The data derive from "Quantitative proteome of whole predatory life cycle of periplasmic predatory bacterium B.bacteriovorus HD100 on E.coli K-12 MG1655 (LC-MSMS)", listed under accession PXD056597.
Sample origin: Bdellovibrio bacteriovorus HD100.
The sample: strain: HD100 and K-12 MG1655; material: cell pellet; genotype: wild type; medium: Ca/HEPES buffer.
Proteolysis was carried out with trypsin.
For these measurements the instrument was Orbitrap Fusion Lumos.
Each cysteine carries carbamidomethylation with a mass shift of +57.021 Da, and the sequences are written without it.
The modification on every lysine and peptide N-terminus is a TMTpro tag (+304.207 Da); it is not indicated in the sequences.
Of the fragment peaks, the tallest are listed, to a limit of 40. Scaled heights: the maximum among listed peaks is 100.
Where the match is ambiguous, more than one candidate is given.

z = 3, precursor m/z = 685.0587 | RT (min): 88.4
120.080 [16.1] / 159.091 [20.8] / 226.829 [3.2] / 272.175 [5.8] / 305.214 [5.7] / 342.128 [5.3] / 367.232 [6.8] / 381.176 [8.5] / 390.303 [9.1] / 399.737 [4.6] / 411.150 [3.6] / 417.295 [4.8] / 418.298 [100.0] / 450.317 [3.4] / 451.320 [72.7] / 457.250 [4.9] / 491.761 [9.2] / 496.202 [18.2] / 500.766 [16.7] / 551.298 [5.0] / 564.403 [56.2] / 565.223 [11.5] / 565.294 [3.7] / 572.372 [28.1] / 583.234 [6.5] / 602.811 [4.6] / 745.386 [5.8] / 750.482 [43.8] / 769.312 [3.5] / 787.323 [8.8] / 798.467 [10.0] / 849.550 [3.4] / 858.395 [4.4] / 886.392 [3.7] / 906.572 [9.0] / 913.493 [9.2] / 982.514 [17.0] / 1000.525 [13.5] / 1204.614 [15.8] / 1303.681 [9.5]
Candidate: LPGPEDSFGVWLK 0.99
Mods: only the fixed ones
Chemical formula: C85[13C]14H151N17[15N]4O25
Calculated monoisotopic mass: 2052.1541 Da
Share of listed intensity explained: 82%
Cleavages seen: 10 of 12
Protein match: ABC-type transporter involved in lipoprotein release (lolE, Q6MIL7)
Location: 237-249
Taxon: Bdellovibrio bacteriovorus
Residues the ladder does not order: P2-G3, P4-E5
Fragment assignments: y1 (451.320), y2 (564.403), y3 (750.482), y4 (849.550), y5 (906.572), b1 (418.298), b3 (572.372), b5 (798.467), b6 (913.493), b7 (1000.525), b9 (1204.614), b10 (1303.681), y3-NH3++ (367.232), b7-H2O (982.514), a1 (390.303), PED internal (342.128), PGPE internal (381.176), PGPED internal (496.202), PGPEDS internal (583.234), imm(F) (120.080), imm(W) (159.091), cleaved tag (305.214)